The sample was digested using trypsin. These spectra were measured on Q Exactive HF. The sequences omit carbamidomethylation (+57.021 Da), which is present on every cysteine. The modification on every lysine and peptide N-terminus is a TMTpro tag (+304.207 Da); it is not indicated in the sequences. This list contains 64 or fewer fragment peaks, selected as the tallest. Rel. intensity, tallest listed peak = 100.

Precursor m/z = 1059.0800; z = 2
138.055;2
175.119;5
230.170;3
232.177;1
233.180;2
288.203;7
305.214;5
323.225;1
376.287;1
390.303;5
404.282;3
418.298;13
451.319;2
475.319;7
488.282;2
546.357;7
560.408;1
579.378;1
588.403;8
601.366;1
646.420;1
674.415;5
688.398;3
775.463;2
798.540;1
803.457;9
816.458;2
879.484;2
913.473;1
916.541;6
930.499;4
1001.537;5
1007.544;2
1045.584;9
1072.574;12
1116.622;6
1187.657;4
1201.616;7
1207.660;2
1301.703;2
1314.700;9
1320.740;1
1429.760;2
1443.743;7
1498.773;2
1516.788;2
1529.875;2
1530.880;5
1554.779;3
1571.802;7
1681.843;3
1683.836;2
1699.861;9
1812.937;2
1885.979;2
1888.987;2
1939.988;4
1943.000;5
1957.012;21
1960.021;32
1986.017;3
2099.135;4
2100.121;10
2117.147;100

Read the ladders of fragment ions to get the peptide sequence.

A neutral mass of 2116.145 Da follows from the precursor at m/z 1059.0800 with charge 2+.

y ladder, starting at 19.018 for water plus a proton, read from the C-terminus:
y1 175.119: +156.101 = R
y2 288.203: +113.084 = L/I
y4 488.282: +200.079 = a gap consistent with A + E
y5 601.366: +113.084 = L/I
y6 688.398: +87.032 = S
y7 816.458: +128.060 = Q
y8 930.499: +114.041 = N
y9 1001.537: +71.038 = A
y10 1072.574: +71.037 = A
y11 1201.616: +129.042 = E
y12 1314.700: +113.084 = L/I
y13 1443.743: +129.043 = E
y14 1571.802: +128.059 = Q
y15 1699.861: +128.059 = Q
Gap between the last y ion and the whole peptide (MH+): 417.29 = L/I with the terminal +304.21

b series, N-terminal residue first, counted from a proton (1.007):
b1 418.298: +417.291 = L/I with the terminal +304.21
b2 546.357: +128.059 = Q
b3 674.415: +128.058 = Q
b4 803.457: +129.042 = E
b5 916.541: +113.084 = L/I
b6 1045.584: +129.043 = E
b7 1116.622: +71.038 = A
b8 1187.657: +71.035 = A
b9 1301.703: +114.046 = N
b10 1429.760: +128.057 = Q
b11 1516.788: +87.028 = S

Partial sequence: LQQELEAANQSL{200.079}LR. Each L may be isoleucine.

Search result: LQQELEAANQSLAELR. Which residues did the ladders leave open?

The gap of 200.079 is AE, calculated 200.080.
Its calculated mass is 2116.145 Da, and the precursor gives 2116.145.

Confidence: 0.99
Annotated peaks: 175.119 y1; 288.203 y2; 305.214 cleaved tag; 390.303 a1; 418.298 b1; 488.282 y4; 546.357 b2; 601.366 y5; 646.420 a3; 674.415 b3; 688.398 y6; 775.463 a4; 803.457 b4; 816.458 y7; 913.473 y8-NH3; 916.541 b5; 930.499 y8; 1001.537 y9; 1045.584 b6; 1072.574 y10; 1116.622 b7; 1187.657 b8; 1201.616 y11; 1301.703 b9; 1314.700 y12; 1429.760 b10; 1443.743 y13; 1498.773 b11-H2O; 1516.788 b11; 1554.779 y14-NH3; 1571.802 y14; 1681.843 y15-H2O; 1699.861 y15; 1812.937 b14-NH3; 2117.147 precursor